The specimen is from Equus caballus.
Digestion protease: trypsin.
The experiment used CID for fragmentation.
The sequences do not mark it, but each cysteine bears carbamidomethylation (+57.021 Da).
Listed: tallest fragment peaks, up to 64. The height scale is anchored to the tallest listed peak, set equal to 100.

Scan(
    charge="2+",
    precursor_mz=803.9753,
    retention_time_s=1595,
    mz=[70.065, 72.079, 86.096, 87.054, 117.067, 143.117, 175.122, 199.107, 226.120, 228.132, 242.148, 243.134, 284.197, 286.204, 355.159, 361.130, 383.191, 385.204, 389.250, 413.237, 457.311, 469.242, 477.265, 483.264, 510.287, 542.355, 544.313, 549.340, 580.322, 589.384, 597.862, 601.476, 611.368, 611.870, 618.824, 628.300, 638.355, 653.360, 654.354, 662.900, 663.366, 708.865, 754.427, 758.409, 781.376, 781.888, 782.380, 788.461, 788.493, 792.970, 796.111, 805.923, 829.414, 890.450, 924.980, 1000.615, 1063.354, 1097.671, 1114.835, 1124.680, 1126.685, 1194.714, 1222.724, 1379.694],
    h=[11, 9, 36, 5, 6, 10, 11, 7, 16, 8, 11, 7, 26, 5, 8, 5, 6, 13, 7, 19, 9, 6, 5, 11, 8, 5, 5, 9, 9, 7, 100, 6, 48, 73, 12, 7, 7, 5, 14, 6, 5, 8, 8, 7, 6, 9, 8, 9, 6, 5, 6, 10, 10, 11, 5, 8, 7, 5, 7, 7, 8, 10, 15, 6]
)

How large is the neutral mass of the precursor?
Applying (m/z − 1.00728) × 2 yields 1605.936 Da.

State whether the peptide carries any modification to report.
No, nothing to report.

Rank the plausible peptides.
1. GLIEPPVLGQTILTR - 99%

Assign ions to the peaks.
- 70.065: imm(P)
- 72.079: imm(V)
- 86.096: imm(L/I)
- 143.117: a2
- 175.122: y1
- 284.197: b3
- 389.250: y3
- 413.237: b4
- 510.287: b5
- 549.340: y10^2+
- 597.862: y11^2+
- 788.461: y7
- 1000.615: y9
- 1097.671: y10
- 1194.714: y11

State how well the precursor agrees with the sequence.
Theoretical m/z 803.9800; mass error -5.8 ppm.

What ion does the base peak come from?
The ion at m/z 597.862 is y11^2+, corresponding to the last 11 residues (PPVLGQTILTR), charge 2+.